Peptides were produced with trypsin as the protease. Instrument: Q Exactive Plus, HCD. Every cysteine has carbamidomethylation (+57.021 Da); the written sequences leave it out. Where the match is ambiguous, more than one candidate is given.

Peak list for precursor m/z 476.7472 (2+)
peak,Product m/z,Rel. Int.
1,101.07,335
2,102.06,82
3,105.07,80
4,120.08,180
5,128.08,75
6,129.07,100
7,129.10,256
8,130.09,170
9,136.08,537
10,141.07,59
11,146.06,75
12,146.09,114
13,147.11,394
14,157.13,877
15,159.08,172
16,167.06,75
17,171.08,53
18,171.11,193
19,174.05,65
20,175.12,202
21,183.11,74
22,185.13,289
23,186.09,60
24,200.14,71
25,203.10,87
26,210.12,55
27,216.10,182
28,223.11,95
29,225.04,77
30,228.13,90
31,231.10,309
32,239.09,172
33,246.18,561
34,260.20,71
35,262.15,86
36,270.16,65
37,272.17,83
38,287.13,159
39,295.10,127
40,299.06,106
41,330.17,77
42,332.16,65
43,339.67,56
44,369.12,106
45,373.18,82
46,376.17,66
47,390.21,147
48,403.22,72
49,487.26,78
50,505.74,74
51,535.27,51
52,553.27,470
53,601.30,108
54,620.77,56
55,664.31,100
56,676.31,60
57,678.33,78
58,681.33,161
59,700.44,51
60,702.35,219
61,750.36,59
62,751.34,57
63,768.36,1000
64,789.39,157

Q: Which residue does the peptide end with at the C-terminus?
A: R, arginine.

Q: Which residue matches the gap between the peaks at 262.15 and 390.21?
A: gap=128.06; residue=glutamine (Q); residue mass=128.06

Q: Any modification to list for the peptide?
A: Modifications to report: none.

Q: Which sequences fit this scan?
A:
- ALSQYQSR - 0.99

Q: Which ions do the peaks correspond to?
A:
101.07,Q immonium
136.08,Y immonium
157.13,a2
175.12,y1
185.13,b2
216.10,internal-SQ
262.15,y2
332.16,y5-H2O²⁺
373.18,y3-NH3
376.17,y6-NH3²⁺
390.21,y3
535.27,y4-H2O
553.27,y4
664.31,y5-NH3
681.33,y5
751.34,y6-NH3
768.36,y6

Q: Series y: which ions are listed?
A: y1, y2, y3, y4, y5 and y6.